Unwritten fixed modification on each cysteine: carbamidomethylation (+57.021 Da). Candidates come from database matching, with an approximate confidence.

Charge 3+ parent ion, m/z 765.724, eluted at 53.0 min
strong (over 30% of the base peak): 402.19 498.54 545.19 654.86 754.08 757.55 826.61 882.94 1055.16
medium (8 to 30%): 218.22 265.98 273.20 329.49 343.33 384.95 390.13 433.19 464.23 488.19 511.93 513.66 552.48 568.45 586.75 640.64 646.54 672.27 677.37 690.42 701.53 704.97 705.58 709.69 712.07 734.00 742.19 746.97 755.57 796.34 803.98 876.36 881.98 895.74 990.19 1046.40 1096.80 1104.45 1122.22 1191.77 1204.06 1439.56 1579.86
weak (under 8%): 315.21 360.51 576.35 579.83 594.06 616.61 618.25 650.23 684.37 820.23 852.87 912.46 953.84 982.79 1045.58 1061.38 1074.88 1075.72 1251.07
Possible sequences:
1) VSM(ox)VGTVGEDLFGTELIENLR, 0.99
Mods: oxidation on M3 | Intensity explained: 37% | Backbone bonds with an ion: 13 of 20 | From protein: Ribokinase (rbsK, A0A2T5INJ7) | Stretches of unproven order: V1-S2, M3-V4, G5-T6, G8-E9, D10-L11, F12-G13, N19-L20
Annotated peaks: 654.86 (b13 2+), 826.61 (b16 2+), 882.94 (b17 2+), 1055.16 (y19 2+), 757.55 (y6), 402.19 (y3), 705.58 (b14 2+), 1104.45 (b11), 876.36 (b9), 433.19 (b4), 1191.77 (y10), 701.53 (y12-H2O 2+), 690.42 (b7), 672.27 (b7-H2O), 1061.38 (b20 2+), 852.87 (y15 2+)

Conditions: The sample material stems from Trichococcus patagoniensis. Experimental condition: strain: DSM 18806T; material: cells; treatment: growth at 30 °C; extract: French press lysate, in-gel tryptic digest; fraction: gel slice c. Proteins were cut into peptides with trypsin. MS2 spectra: CID, acquired on LTQ Orbitrap. MS2 resolution: low (0.5 m/z tolerance).